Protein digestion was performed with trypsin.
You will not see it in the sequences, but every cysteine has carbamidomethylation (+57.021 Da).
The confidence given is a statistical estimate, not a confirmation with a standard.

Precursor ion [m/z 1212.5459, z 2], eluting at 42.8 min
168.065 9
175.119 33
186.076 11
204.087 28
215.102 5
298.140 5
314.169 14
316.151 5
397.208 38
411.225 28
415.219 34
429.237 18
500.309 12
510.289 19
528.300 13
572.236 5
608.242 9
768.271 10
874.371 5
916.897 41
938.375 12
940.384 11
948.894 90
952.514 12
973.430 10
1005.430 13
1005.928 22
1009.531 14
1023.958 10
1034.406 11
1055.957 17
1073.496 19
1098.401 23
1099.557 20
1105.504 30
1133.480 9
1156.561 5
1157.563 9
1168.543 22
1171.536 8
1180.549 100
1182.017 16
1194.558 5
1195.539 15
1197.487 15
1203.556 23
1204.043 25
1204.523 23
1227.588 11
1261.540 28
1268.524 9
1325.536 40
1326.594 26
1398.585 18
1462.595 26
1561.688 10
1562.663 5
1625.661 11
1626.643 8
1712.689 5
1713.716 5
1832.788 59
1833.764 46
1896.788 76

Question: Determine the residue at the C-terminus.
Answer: Arginine (R).

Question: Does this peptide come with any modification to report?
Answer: The answer is yes: oxidation on M20.

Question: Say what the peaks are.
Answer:
y1: 175.12
b2: 215.10
int DVT-H2O: 298.14
b3: 314.17
int DVT: 316.15
b4-H2O: 397.21
b4: 415.22
a5: 500.31
b5-H2O: 510.29
b5: 528.30
y5: 608.24
y6: 768.27
y17-CH4SO²⁺: 916.90
y8: 938.38
y17-NH3²⁺: 940.38
y17²⁺: 948.89
y18-CH4SO²⁺: 973.43
y18²⁺: 1005.43
y18²⁺ isotope: 1005.93
y19-CH4SO²⁺: 1023.96
y9-CH4SO: 1034.41
y19²⁺: 1055.96
y20-CH4SO²⁺: 1073.50
y9: 1098.40
b10: 1099.56
y20²⁺: 1105.50
y10-CH4SO: 1133.48
b11: 1156.56
y10: 1197.49
precursor-H2O²⁺: 1203.56
precursor-NH3²⁺: 1204.04
y11-CH4SO: 1204.52
b12: 1227.59
y12-CH4SO: 1261.54
y11: 1268.52
y12: 1325.54
y13: 1462.60
y14: 1625.66
y15: 1712.69
y17-CH4SO: 1832.79
y17: 1896.79

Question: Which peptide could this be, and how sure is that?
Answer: VDVTLPSSYHGAVCGLCGNM[Oxidation]DR (firm, 99%)